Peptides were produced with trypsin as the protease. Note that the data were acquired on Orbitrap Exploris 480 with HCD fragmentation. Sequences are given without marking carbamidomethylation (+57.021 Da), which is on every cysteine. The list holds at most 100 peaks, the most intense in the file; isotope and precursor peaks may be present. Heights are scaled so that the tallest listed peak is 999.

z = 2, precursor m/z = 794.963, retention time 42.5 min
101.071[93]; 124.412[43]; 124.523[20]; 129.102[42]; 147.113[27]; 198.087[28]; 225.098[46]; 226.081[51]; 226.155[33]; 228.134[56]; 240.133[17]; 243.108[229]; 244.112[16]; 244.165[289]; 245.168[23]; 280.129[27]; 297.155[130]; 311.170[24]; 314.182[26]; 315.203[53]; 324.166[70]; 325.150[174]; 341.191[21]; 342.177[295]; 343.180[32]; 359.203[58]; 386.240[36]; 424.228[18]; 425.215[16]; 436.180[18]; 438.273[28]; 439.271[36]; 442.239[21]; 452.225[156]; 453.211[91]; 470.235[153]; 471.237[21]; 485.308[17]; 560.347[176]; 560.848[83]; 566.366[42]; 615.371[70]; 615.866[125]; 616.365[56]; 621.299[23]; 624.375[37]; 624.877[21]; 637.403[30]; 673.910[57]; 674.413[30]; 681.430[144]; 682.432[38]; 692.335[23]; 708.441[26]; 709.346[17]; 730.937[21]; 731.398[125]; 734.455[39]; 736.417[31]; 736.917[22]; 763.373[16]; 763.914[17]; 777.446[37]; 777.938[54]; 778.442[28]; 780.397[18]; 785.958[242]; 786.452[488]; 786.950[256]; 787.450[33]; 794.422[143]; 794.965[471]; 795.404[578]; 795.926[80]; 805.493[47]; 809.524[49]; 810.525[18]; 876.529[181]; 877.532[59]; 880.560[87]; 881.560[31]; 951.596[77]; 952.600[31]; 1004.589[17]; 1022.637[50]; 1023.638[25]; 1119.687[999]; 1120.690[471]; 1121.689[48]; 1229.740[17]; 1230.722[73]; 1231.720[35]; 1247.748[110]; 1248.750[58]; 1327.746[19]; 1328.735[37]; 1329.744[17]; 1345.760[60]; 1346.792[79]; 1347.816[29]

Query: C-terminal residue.
Lysine, K.

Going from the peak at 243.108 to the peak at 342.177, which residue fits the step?
Taking the difference yields 99.069, in agreement with valine (V), residue mass 99.068.

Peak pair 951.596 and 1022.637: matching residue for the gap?
Spacing 71.041 -> alanine (A), residue mass 71.037.

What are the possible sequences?
QNVQPAAAKPVVAAPK
Assignment confidence: 99%
Close rivals: n/a

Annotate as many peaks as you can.
101.071 (a1), 129.102 (y1-H2O), 147.113 (y1), 225.098 (b2-H2O), 226.081 (b2-NH3), 226.155 (y2-H2O), 228.134 (internal VQ), 240.133 (internal PAA), 243.108 (b2), 244.112 (b2 13C), 244.165 (y2), 245.168 (y2 13C), 297.155 (internal QPA), 311.170 (internal PAAA), 314.182 (a3), 315.203 (y3), 324.166 (b3-H2O), 325.150 (b3-NH3), 342.177 (b3), 343.180 (b3 13C), 386.240 (y4), 438.273 (internal PVVAA), 442.239 (a4), 452.225 (b4-H2O), 453.211 (b4-NH3), 470.235 (b4), 471.237 (b4 13C), 485.308 (y5), 560.347 (y12^2), 560.848 (y12^2 13C), 615.866 (y13-NH3^2), 616.365 (y13-NH3^2 13C), 621.299 (b6-NH3), 624.375 (y13^2), 624.877 (y13^2 13C), 673.910 (y14^2), 674.413 (y14^2 13C), 681.430 (y7), 682.432 (y7 13C), 692.335 (b7-NH3), 730.937 (y15^2), 763.373 (b8-NH3), 780.397 (b8), 785.958 (precursor-H2O^2), 786.452 (precursor-NH3^2), 786.950 (precursor-NH3^2 13C), 787.450 (precursor-NH3^2 13C2), 794.965 (precursor^2), 809.524 (y8), 810.525 (y8 13C), 880.560 (y9), 881.560 (y9 13C), 951.596 (y10), 952.600 (y10 13C), 1022.637 (y11), 1023.638 (y11 13C), 1119.687 (y12), 1120.690 (y12 13C), 1121.689 (y12 13C2), 1230.722 (y13-NH3), 1231.720 (y13-NH3 13C), 1247.748 (y13), 1248.750 (y13 13C), 1327.746 (b14-H2O), 1328.735 (b14-NH3), 1329.744 (b14-NH3 13C), 1345.760 (b14)

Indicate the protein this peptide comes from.
SPOR domain-containing protein (DWX27_05085, A0AAQ0RTV2, Bacteroides intestinalis), residues 289 to 304.

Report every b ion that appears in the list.
b2, b3, b4, b8 and b14.

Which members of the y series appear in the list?
y1, y2, y3, y4, y5, y7, y8, y9, y10, y11, y12, y13, y14 and y15.